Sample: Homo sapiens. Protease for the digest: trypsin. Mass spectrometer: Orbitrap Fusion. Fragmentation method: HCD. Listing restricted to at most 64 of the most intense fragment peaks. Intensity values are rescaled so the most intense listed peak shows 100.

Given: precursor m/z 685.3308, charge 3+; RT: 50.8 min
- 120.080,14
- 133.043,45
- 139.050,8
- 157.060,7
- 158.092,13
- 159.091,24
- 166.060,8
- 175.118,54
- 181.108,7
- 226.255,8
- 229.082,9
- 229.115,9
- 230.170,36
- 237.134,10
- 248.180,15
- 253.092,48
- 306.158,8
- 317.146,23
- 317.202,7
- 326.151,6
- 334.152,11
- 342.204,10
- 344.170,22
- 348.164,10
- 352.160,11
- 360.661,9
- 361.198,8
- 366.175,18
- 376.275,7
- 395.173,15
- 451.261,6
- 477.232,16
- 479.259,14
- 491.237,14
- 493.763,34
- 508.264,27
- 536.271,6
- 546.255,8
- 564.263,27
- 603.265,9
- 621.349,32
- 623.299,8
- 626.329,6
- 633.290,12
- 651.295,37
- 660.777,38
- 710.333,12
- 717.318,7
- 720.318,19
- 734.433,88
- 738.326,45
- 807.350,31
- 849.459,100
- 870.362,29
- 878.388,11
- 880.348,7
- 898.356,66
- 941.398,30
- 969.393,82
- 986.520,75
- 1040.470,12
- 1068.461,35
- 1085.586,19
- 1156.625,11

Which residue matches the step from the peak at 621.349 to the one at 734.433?
The peaks are 113.084 apart, matching leucine or isoleucine (L/I) with residue mass 113.084.

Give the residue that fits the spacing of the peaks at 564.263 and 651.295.
For a gap of 87.032, the match is serine (S), with residue mass 87.032.

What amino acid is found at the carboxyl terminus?
Residue: arginine (R).

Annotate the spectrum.
ion	m/z
y1 +R	175.118
y2 +W	361.198
y3 +F	508.264
y4 +I	621.349
y5 +L	734.433
y6 +D	849.459
y7 +H	986.520
y7++	493.763
y8 +V	1085.586
y9 +A	1156.625
b1 +(+229.16)-S	317.202
b2 +C(+57.02)	477.232
b3 +S	564.263
b4 +S	651.295
b5 +S	738.326
b6 +C(+57.02)	898.356
b7 +A	969.393
b8 +V	1068.461
b9++ +H	603.265
b10++ +D	660.777
b11++ +L	717.318
y1-NH3	158.092
y2-NH3	344.170
y3-NH3	491.237
b3-H2O	546.255
b4-H2O	633.290
b5-H2O	720.318
b6-H2O	880.348
a3	536.271
a4	623.299
a5	710.333
a6	870.362
a7	941.398
a8	1040.470
internal DL	229.115
internal VH	237.134
internal HD	253.092
internal FW-CO	306.158
internal FW	334.152
internal DLI	342.204
internal VHD	352.160
internal HDL	366.175
internal HDLI	479.259
imm(F)	120.080
imm(C(cam))	133.043
imm(W)	159.091
tag ion	230.170

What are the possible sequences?
(+229.16)-SC(+57.02)SSSC(+57.02)AVHDLIFWR
Match confidence: high

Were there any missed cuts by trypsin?
Zero missed sites.

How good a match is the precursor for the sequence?
Calculation gives m/z 685.3310, hence an error of -0.3 ppm.

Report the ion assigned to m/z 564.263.
Assignment for m/z 564.263: b3, i.e. the first 3 residues (SCS), charge 1+.

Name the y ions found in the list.
y1, y2, y3, y4, y5, y6, y7, y8 and y9.